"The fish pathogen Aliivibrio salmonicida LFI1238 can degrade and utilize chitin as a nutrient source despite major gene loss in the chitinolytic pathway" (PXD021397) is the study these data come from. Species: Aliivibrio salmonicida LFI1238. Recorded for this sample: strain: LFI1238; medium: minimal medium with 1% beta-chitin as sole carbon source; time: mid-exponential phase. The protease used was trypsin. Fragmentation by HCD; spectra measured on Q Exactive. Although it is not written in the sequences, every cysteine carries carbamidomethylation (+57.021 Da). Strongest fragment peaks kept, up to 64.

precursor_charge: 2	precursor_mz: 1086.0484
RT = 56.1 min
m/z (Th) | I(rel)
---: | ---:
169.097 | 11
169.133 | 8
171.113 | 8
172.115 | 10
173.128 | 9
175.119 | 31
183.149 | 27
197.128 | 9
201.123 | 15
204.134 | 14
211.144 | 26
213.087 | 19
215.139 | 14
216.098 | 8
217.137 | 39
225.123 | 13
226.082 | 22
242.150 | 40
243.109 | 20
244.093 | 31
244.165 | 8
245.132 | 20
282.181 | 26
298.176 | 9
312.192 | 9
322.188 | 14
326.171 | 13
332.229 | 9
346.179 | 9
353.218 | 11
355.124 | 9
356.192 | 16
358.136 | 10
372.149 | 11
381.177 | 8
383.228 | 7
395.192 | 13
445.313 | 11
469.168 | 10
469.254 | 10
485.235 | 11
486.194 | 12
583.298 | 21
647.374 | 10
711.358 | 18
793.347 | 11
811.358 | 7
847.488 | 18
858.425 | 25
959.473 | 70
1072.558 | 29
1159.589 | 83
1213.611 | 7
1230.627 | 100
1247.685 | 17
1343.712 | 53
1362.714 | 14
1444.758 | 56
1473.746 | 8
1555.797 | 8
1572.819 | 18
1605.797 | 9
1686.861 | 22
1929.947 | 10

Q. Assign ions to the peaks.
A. 175.119 (y1+ +R) | 322.188 (y2+ +F) | 469.254 (y3+ +F) | 583.298 (y4+ +N) | 711.358 (y5+ +Q) | 858.425 (y6+ +F) | 959.473 (y7+ +T) | 1072.558 (y8+ +I) | 1159.589 (y9+ +S) | 1230.627 (y10+ +A) | 1343.712 (y11+ +L) | 1444.758 (y12+ +T) | 1572.819 (y13+ +Q) | 1686.861 (y14+ +N) | 1929.947 (y16+ +NE) | 242.150 (b2+ +IQ) | 356.192 (b3+ +N) | 485.235 (b4+ +E) | 1213.611 (y10-NH3+) | 1555.797 (y13-NH3+) | 225.123 (b2-NH3+) | 811.358 (b7-NH3+) | 173.128 (int. SI-CO) | 197.128 (int. TL-H2O) | 201.123 (int. SI) | 215.139 (int. TL) | 216.098 (int. NE-CO) | 226.082 (int. NE-H2O) | 243.109 (int. QN) | 244.093 (int. NE) | 358.136 (int. NEN) | 372.149 (int. QNE) | 486.194 (int. QNEN)

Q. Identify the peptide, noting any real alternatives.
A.
1) IQNENQTLASITFQNFFR, very strong

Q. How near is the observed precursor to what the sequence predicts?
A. Using the theoretical m/z of 1086.0476, one obtains an error of +0.7 ppm.